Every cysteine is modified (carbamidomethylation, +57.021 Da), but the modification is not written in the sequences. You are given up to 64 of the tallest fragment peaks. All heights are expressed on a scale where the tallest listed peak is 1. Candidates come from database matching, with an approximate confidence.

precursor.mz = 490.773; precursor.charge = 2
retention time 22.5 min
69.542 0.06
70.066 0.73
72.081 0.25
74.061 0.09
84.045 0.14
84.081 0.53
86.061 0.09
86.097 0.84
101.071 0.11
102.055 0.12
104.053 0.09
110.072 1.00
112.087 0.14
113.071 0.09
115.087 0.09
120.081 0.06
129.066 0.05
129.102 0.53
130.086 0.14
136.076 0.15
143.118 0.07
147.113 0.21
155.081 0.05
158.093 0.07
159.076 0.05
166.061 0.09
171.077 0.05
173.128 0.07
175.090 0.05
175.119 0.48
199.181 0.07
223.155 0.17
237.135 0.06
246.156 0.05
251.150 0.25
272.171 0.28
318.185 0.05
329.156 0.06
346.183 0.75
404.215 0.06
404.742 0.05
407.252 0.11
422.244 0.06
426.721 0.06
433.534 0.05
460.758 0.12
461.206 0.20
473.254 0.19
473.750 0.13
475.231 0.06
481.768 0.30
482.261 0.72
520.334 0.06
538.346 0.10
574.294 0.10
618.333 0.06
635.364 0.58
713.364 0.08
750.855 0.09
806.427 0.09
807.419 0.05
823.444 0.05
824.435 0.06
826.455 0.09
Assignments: 175.12 (y1) | 346.18 (y3) | 461.21 (y4) | 574.29 (y5) | 422.24 (y7++) | 251.15 (b2) | 407.25 (b3) | 520.33 (b4) | 635.36 (b5) | 318.19 (b5++) | 806.43 (b7) | 158.09 (y1-NH3) | 329.16 (y3-NH3) | 713.36 (y6-NH3) | 826.46 (y7-NH3) | 618.33 (b5-NH3) | 223.16 (a2) | 481.77 (p-H2O++) | 482.26 (p-NH3++) | 86.10 (imm(L/I)) | 110.07 (imm(H)) | 112.09 (imm(R-NH3))
Sequences that fit:
#1 HLRLDGNR, firm, 99%
Modifications: none; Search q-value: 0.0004; Protein's organism: Homo sapiens; Observed mass: 979.531 Da

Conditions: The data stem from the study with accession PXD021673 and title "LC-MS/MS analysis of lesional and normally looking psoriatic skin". Organism of origin: Homo sapiens. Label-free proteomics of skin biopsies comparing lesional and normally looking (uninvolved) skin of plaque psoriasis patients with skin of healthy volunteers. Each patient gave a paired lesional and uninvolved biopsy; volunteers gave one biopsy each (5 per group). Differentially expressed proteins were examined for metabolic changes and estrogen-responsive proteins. Recorded for this sample: material: healthy skin; clinical group: healthy volunteer. Proteins were subjected to digestion with trypsin. Fragmentation by HCD; spectra measured on Q Exactive.